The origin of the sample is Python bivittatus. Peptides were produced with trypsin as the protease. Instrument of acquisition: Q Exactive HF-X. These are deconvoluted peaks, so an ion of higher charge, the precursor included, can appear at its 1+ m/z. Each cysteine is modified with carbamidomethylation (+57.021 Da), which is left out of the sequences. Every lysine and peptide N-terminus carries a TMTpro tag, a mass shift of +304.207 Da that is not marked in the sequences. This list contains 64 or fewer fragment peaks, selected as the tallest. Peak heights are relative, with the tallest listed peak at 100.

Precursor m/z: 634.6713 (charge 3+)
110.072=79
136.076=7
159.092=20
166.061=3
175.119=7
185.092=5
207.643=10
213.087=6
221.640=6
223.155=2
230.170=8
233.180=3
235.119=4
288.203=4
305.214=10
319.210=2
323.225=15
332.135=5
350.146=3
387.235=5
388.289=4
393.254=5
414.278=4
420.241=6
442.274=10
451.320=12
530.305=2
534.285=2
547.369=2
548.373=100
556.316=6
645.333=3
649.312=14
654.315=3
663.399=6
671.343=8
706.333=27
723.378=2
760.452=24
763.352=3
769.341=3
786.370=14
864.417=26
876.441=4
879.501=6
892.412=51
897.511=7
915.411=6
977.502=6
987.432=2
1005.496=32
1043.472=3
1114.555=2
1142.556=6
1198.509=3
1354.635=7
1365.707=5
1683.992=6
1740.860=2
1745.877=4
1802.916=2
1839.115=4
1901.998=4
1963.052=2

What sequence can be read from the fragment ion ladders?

Precursor at m/z 634.6713 and 3+, hence neutral mass 1900.992 Da.

y series, reading in from the C-terminus, initial value water plus a proton (19.018):
y1 451.320: +432.302 = K(+304.21)
y2 548.373: +97.053 = P
y3 663.399: +115.026 = D
y4 760.452: +97.053 = P
y5 897.511: +137.059 = H
Last y ion to MH+: 1004.49 = a gap that this step does not resolve

Series: b; read from: N-terminus; start: a proton (1.007):
b1 420.241: +419.234 = D with the terminal +304.21
b2 534.285: +114.044 = N
b3 649.312: +115.027 = D
b4 706.333: +57.021 = G
b5 892.412: +186.079 = W
b6 1005.496: +113.084 = L/I
b7 1142.556: +137.060 = H
b9 1354.635: +212.079 = a gap, perhaps D + P
MH+ less water exceeds the last b ion by 529.35, corresponding to a gap, perhaps K(+304.21) + P

The assignment is DNDGWIHPDPK, and calculation gives its mass as 1900.993 Da. Note that the steps do not separate L from I.

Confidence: firm, 99%
Labelled peaks: 451.32 -> y1; 548.37 -> y2; 663.40 -> y3; 760.45 -> y4; 897.51 -> y5; 420.24 -> b1; 534.29 -> b2; 649.31 -> b3; 706.33 -> b4; 892.41 -> b5; 1005.50 -> b6; 1142.56 -> b7; 1354.64 -> b9; 879.50 -> y5-H2O; 864.42 -> a5; 977.50 -> a6; 1114.56 -> a7; 1902.00 -> parent; 185.09 -> int(PD-CO); 213.09 -> int(PD); 235.12 -> int(HP); 350.15 -> int(HPD); 110.07 -> immonium H; 159.09 -> immonium W; 305.21 -> tag ion